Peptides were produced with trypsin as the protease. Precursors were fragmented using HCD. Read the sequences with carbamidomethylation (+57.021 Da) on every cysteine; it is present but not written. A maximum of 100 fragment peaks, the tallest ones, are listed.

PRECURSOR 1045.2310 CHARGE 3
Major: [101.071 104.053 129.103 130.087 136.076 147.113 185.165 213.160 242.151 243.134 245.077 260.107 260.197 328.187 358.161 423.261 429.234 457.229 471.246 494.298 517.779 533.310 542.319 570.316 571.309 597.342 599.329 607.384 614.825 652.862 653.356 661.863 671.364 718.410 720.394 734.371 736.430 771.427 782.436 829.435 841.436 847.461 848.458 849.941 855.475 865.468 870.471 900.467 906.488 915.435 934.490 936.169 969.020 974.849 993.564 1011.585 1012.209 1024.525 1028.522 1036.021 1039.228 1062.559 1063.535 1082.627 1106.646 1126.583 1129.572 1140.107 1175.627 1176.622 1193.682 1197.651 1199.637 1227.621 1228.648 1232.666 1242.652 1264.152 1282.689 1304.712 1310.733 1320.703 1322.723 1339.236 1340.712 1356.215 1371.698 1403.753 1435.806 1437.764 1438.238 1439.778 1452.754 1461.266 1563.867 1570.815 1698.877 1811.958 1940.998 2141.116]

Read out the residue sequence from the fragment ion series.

Converting the precursor at m/z 1045.2310 (3+) to neutral mass gives 3132.671 Da.

The y series goes from the C-terminus, and its starting value is water plus a proton (19.018):
y1 147.113: +128.095 = K
y2 260.197: +113.084 = L/I
y3 423.261: +163.064 = Y
y4 494.298: +71.037 = A
y5 607.384: +113.086 = L/I
y6 736.430: +129.046 = E
y7 865.468: +129.038 = E
y8 993.564: +128.096 = K
y9 1106.646: +113.082 = L/I
y10 1193.682: +87.036 = S
y11 1322.723: +129.041 = E
y12 1435.806: +113.083 = L/I
y13 1563.867: +128.061 = Q
Remainder from the last y ion to MH+: 1569.81 = a stretch of undetermined residues

b fragments, read from the N-terminus, starting with one proton (1.007):
b2 213.160: +212.153 = maybe L/I + V; order not shown
b3 328.187: +115.027 = D
b4 457.229: +129.042 = E
b5 570.316: +113.087 = L/I
b6 671.364: +101.048 = T
b8 855.475: +184.111 = maybe A + L/I; order not shown
b9 1011.585: +156.110 = R
b10 1082.627: +71.042 = A
b11 1197.651: +115.024 = D
b12 1310.733: +113.082 = L/I
b13 1439.778: +129.045 = E
b14 1570.815: +131.037 = M
b15 1698.877: +128.062 = Q
b16 1811.958: +113.081 = L/I
b17 1940.998: +129.040 = E
b19 2141.116: +200.118 = maybe L/I + S, or T + V; order not shown

Reading, N- to C-terminus: [212.153 Da]DELT[184.111 Da]RADLEMQLESLKEELAYLK (unresolved stretches are given as masses). Mass does not tell L from I, so L stands for either.

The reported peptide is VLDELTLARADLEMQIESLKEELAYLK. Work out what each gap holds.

VL accounts for the 212.153 gap (calc. 212.152).
LA accounts for the 184.111 gap (calc. 184.121).
Whole peptide: calculated 3132.663 Da, measured 3132.671.

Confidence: 99%
What each peak is:
1322.723  y11
1439.778  b13
993.564  y8
1193.682  y10
147.113  y1
1197.651  b11
865.468  y7
185.165  a2
260.197  y2
1461.266  y25^2+
1570.815  b14
129.103  y1-H2O
136.076  immonium Y
1435.806  y12
423.261  y3
1310.733  b12
1698.877  b15
1282.689  y22^2+
457.229  b4
494.298  y4
849.941  b15^2+
1264.152  b22^2+
720.394  b13^2+
130.087  y1-NH3
358.161  internal LDE
213.160  b2
597.342  y10^2+
847.461  y7-H2O
1106.646  y9
607.384  y5
328.187  b3
1199.637  b21^2+
718.410  y12^2+
736.430  y6
1039.228  prec-H2O^3+
653.356  b6-H2O
1811.958  b16
1356.215  b24^2+
1339.236  y23^2+
1011.585  b9
1175.627  y20^2+
671.364  b6
906.488  b16^2+
661.863  y11^2+
101.071  immonium Q
260.107  internal MQ
936.169  y24^3+
570.316  b5
855.475  b8
1082.627  b10
782.436  y13^2+
969.020  y16^2+
1304.712  y11-H2O
1403.753  y24^2+
1940.998  b17
652.862  y11-H2O^2+
104.053  immonium M
245.077  internal DE
1452.754  y25-NH3^2+
542.319  a5
1062.559  b19-NH3^2+
242.151  internal QI
599.329  b11^2+
1012.209  y26^3+
1320.703  b23^2+
471.246  internal LDEL
841.436  b15-NH3^2+
1140.107  y19^2+
2141.116  b19
1563.867  y13
429.234  a4
243.134  internal EL